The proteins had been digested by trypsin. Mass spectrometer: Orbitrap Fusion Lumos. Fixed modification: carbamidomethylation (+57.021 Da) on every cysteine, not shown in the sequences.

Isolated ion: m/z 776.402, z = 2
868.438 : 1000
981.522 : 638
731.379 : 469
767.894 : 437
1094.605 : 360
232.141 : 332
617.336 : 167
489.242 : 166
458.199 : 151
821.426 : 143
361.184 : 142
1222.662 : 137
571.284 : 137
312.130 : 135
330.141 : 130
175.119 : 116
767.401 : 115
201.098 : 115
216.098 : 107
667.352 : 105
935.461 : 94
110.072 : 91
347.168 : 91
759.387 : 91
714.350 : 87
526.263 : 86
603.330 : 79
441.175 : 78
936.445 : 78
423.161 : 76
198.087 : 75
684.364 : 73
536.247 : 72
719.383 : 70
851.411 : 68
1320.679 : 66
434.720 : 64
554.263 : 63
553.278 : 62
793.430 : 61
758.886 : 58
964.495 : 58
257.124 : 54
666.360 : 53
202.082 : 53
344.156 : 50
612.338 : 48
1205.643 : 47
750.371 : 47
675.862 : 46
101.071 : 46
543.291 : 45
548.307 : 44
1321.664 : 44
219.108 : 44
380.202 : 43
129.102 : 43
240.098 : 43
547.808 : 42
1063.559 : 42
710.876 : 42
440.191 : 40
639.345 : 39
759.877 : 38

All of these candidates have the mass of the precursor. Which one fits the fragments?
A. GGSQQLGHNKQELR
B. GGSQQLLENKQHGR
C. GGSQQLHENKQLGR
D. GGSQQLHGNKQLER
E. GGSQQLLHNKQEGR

E. Matched b and y ion counts: 11 for A, 16 for B, 13 for C, 11 for D and 23 for E.

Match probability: 0.99
Assigned peaks:
  175.119 y1
  232.141 y2
  361.184 y3
  489.242 y4
  617.336 y5
  731.379 y6
  868.438 y7
  434.720 y7 2+
  981.522 y8
  1094.605 y9
  547.808 y9 2+
  1222.662 y10
  675.862 y11 2+
  719.383 y12 2+
  202.082 b3
  330.141 b4
  458.199 b5
  571.284 b6
  684.364 b7
  821.426 b8
  935.461 b9
  1063.559 b10
  1320.679 b12
  344.156 y3-NH3
  714.350 y6-NH3
  851.411 y7-NH3
  964.495 y8-NH3
  1205.643 y10-NH3
  603.330 y10-NH3 2+
  710.876 y12-NH3 2+
  312.130 b4-H2O
  440.191 b5-H2O
  441.175 b5-NH3
  553.278 b6-H2O
  554.263 b6-NH3
  666.360 b7-H2O
  543.291 a6
  793.430 a8
  767.401 prec-H2O 2+
  767.894 prec-NH3 2+
  198.087 SQ-H2O internal
  216.098 SQ internal
  257.124 QQ internal
  380.202 HNK internal
  101.071 Imm-Q
  110.072 Imm-H
  548.307 y9 2+ M+1